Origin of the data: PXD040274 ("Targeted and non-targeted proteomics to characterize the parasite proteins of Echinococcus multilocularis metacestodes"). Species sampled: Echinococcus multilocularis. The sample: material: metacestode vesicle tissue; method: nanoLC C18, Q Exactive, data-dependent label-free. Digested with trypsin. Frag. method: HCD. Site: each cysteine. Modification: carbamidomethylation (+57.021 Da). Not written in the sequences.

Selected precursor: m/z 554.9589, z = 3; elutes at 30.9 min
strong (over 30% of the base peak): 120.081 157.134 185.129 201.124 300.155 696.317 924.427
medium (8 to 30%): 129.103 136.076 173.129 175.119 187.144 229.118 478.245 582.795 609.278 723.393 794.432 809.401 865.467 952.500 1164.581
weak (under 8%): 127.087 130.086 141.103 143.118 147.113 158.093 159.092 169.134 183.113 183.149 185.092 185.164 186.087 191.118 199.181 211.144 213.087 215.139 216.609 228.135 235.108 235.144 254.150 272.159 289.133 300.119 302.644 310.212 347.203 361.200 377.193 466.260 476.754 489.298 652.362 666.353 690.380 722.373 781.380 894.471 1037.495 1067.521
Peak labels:
* 175.12 = y1 +R
* 361.20 = y2 +W
* 489.30 = y3 +K
* 652.36 = y4 +Y
* 723.39 = y5 +A
* 794.43 = y6 +A
* 865.47 = y7 +A
* 952.50 = y8 +S
* 476.75 = y8++
* 1067.52 = y9 +D
* 1164.58 = y10 +P
* 582.80 = y10++
* 185.13 = b2 +AI
* 272.16 = b3 +S
* 158.09 = y1-NH3
* 254.15 = b3-H2O
* 781.38 = b8-NH3
* 157.13 = a2
* 173.13 = int(IS-CO)
* 183.11 = int(IS-H2O)
* 185.09 = int(PD-CO)
* 201.12 = int(IS)
* 213.09 = int(PD)
* 228.14 = int(LN)
* 235.11 = int(AY)
* 300.12 = int(PDS)
* 136.08 = imm Y
* 159.09 = imm W
Proposed peptides:
  AISLNPDSAAAYKWR 0.99
Modifications: none | Calculated mass: 1661.8526 Da | Precursor error: +1.4 ppm | Bond coverage: 12 of 14 | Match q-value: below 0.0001 | Protein: Mitochondrial import receptor subunit tom34 (EmuJ_000887500, A0A068Y8X6) | Residues: 170-184 | Species: Echinococcus multilocularis | Observed mass: 1661.855 Da | Order not shown by the fragments: A1-I2, L4-N5
Looks chimeric with: ALDISMTAMR, 2+, precursor 554.78. Ions: b3 300.16, y4 478.25, y6 696.32, y7 809.40, y8 924.43